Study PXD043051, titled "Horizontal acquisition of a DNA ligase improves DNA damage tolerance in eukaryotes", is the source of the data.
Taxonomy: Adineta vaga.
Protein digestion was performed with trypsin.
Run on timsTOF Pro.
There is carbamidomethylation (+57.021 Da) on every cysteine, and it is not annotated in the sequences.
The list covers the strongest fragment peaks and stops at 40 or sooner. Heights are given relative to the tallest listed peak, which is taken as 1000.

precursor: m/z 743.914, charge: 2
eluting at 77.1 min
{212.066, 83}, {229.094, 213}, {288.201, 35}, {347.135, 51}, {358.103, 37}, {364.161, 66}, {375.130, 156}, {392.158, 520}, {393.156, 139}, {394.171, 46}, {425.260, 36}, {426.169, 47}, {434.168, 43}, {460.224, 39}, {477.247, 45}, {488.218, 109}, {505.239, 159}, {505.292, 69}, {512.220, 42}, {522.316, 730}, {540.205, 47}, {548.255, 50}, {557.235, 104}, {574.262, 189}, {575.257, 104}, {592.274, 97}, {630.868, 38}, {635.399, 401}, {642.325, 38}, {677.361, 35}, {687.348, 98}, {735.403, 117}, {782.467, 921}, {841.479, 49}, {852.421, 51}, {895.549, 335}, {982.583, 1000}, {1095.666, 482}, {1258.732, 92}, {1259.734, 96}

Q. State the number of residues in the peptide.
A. Peptide length = 12 residues.

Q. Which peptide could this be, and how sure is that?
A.
* NNYLSIFLPHLR - 99%

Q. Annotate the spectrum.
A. 982.583 [y8]; 782.467 [y6]; 522.316 [y4]; 392.158 [b3]; 1095.666 [y9]; 635.399 [y5]; 895.549 [y7]; 229.094 [b2]; 574.262 [b5-H2O]; 505.239 [b4]; 375.130 [b3-NH3]; 735.403 [prec-NH3²⁺]; 488.218 [b4-NH3]; 687.348 [b6-H2O]; 592.274 [b5]; 1259.734 [y10+i]; 1258.732 [y10]; 212.066 [b2-NH3]; 505.292 [y4-NH3]; 364.161 [a3]; 852.421 [b7]; 477.247 [a4]; 425.260 [y3]; 288.201 [y2]